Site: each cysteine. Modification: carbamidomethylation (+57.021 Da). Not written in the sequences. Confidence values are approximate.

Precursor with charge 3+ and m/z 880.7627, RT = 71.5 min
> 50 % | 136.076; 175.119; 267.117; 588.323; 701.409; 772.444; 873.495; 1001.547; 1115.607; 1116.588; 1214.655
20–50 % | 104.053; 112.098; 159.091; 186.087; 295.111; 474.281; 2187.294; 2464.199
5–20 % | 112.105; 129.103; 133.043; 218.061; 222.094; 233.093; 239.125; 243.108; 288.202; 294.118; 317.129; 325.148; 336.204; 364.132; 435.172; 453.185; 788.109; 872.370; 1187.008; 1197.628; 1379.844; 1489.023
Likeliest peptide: MYSALEVANMCGVVNQTAINWIR
Estimated confidence: 99%
Modified residues: only the fixed ones
Monoisotopic mass: 2639.2658 Da
Precursor error: +0.2 ppm
Intensity explained: 77%
Bonds covered: 12 of 22
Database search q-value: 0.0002
Precursor neutral mass: 2639.266 Da
Order not fixed by the main ion series: M1-Y2, S3-A4, L5-V13
Ions assigned:
imm M 104.053
imm C(cam) 133.043
imm Y 136.076
imm W 159.091
y1 175.119
int(AN) 186.087
int(CG) 218.061
int(NQ) 243.108
a2 267.117
y2 288.202
b2 295.111
int(ANM) 317.129
b3-H2O 364.132
b4-H2O 435.172
b4 453.185
y3 474.281
y4 588.323
y5 701.409
y6 772.444
y7 873.495
y8 1001.547
y9 1115.607
y10-NH3 1197.628
y10 1214.655

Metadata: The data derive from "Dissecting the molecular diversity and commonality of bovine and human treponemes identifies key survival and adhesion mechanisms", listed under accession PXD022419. Experimental condition: organism: Treponema pedis; material: cell pellet. Enzyme: trypsin. The data come from Q Exactive.